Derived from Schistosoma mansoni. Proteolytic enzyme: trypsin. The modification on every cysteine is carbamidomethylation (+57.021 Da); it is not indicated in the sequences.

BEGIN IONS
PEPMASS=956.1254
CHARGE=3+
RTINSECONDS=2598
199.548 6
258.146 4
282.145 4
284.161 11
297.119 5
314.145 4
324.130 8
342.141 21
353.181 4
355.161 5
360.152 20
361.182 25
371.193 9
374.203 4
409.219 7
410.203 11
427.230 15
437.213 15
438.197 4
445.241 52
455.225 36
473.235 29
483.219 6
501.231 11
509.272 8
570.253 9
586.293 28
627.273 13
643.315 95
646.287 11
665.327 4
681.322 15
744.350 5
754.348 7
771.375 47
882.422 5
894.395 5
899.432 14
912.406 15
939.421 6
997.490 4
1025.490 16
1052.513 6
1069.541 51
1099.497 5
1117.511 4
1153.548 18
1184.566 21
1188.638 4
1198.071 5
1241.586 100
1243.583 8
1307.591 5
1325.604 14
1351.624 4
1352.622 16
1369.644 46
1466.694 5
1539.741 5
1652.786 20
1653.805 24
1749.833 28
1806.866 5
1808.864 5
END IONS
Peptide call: AGSSGIP(+15.99)GTTGASGPP(+15.99)GLQGDIGQQGPQGER [likely]
Measured neutral mass: 2865.354 Da
Annotated peaks: 361.18: y3, 771.38: y7, 899.43: y8, 1069.54: y10, 1184.57: y11, 1241.59: y12, 1369.64: y13, 1539.74: y15, 1652.79: y16, 1749.83: y17, 1806.87: y18, 360.15: b5, 473.24: b6, 744.35: b9, 1117.51: b14, 754.35: y7-NH3, 939.42: y9-NH3, 1052.51: y10-NH3, 1351.62: y13-H2O, 1352.62: y13-NH3, 342.14: b5-H2O, 455.23: b6-H2O, 1099.50: b14-H2O, 445.24: a6, 258.15: internal SGI, 284.16: internal GIP(+15.99), 314.15: internal GQQ, 355.16: internal SGPP(+15.99), 371.19: internal SGIP(+15.99), 427.23: internal IGQQ, 501.23: internal P(+15.99)GTTGA, 509.27: internal PP(+15.99)GLQ